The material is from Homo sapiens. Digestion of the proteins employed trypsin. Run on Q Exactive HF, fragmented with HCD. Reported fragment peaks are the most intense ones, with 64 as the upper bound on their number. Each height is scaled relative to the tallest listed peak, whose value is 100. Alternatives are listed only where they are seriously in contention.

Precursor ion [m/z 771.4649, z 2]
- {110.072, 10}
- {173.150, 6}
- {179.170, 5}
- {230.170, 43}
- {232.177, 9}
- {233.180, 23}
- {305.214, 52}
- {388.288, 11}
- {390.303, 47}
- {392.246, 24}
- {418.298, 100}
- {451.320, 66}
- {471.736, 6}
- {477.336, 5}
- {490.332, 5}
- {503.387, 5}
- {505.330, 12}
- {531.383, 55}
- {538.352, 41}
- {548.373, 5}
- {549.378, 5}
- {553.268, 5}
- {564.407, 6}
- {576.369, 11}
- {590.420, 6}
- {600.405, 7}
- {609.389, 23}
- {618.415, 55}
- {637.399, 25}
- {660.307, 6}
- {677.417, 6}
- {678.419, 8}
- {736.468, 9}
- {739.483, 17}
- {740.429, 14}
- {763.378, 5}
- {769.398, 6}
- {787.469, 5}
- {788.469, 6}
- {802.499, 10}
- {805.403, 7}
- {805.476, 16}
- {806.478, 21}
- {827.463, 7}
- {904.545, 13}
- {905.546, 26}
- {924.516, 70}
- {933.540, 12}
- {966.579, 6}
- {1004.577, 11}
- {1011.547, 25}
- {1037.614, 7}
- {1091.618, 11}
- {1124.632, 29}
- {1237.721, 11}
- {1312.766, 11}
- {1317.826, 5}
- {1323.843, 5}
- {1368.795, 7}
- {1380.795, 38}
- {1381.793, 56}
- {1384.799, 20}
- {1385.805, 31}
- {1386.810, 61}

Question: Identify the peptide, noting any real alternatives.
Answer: (tmtpro)-ILSPSMASK(tmtpro), near certain, 99%

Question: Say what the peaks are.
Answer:
* 451.320 = y1
* 538.352 = y2
* 609.389 = y3
* 740.429 = y4
* 827.463 = y5
* 924.516 = y6
* 1011.547 = y7
* 1124.632 = y8
* 418.298 = b1
* 531.383 = b2
* 618.415 = b3
* 802.499 = b5
* 933.540 = b6
* 1004.577 = b7
* 1091.618 = b8
* 600.405 = b3-H2O
* 390.303 = a1
* 503.387 = a2
* 590.420 = a3
* 905.546 = a6
* 305.214 = intact tag

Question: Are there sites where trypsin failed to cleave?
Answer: None were missed.